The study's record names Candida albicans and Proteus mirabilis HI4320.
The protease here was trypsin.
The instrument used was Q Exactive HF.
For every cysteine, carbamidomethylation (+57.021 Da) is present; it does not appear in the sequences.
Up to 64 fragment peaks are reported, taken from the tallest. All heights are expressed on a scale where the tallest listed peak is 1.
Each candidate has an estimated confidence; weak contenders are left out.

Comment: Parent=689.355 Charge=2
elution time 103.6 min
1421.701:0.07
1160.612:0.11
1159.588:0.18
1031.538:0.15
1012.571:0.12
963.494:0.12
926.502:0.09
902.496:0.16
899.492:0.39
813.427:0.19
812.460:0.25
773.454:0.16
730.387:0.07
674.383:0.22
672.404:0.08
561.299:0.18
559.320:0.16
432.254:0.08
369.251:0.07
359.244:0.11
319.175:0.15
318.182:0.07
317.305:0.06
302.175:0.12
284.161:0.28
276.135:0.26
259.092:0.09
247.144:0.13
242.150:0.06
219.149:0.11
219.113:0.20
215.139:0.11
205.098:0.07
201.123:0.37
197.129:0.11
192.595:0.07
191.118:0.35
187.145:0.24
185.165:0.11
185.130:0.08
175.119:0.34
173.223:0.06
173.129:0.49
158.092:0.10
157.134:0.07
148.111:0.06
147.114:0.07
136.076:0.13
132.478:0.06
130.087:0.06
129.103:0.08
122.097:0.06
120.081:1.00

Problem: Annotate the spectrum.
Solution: 120.081 imm. F; 173.129 int(LS-CO); 201.123 int(LS); 191.118 a2; 175.119 y1; 276.135 b3; 674.383 y6; 219.113 b2; 1159.588 y11; 561.299 y5; 773.454 y7; 902.496 y8; 1031.538 y9; 319.175 y3; 158.092 y1-NH3; 259.092 int(EE); 432.254 y4; 205.098 int(FG)

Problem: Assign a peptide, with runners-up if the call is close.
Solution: AFGAEEVIELSGR
Conf.: 0.99

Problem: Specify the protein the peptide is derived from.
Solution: 4-hydroxy-3-methylbut-2-enyl diphosphate reductase (ispH, B4F2T8, Proteus mirabilis), residues 285 to 297.